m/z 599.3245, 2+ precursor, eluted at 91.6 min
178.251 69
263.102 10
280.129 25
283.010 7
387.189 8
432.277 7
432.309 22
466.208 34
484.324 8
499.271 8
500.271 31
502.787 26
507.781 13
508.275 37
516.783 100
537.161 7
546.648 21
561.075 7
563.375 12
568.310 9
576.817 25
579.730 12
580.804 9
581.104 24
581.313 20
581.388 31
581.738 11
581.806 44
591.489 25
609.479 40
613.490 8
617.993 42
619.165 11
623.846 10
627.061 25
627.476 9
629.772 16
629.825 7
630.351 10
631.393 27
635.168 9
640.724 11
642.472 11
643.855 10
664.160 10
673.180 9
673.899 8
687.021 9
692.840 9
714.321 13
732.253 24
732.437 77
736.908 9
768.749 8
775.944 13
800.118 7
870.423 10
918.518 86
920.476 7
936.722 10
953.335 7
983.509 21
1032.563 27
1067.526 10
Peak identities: 280.129 y2 +NF, 466.208 y3 +W, 714.321 y5 +FT, 870.423 y6 +R, 983.509 y7 +L, 484.324 b4, 631.393 b5 +F, 732.437 b6 +T, 918.518 b7 +W, 1032.563 b8 +N, 516.783 b8^2, 263.102 y2-NH3, 1067.526 y8-NH3, 507.781 b8-H2O^2, 508.275 b8-NH3^2
Possible peptides:
1. ITLRFTWNF	very high, 99%
PTMs: none
Formula: C59H84N14O13
Theoretical neutral mass: 1196.6342 Da
Cleavages seen: 7 of 8
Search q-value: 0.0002
Protein's organism: Homo sapiens

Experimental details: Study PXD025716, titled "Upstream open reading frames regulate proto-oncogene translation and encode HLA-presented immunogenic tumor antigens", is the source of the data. Taxonomy: Homo sapiens. HLA class I immunoaffinity purification with pan-HLA antibody W6/32 from CD34-enriched progenitor cells; peptides separated on 25 cm PepMap nano-LC column, 90 min gradient, Orbitrap Fusion Lumos, data-dependent top-speed CID, m/z 400–650. Conditions of this sample: material: CD34-enriched hematopoietic progenitor cells from mobilized blood; clinical group: benign (no hematological malignancy); extract: HLA class I peptides (W6/32 immunoaffinity); method: nano-LC-MS/MS, Orbitrap Fusion Lumos, CID, positive. No protease digestion was performed before the peptides were measured. Method used for fragmentation: CID.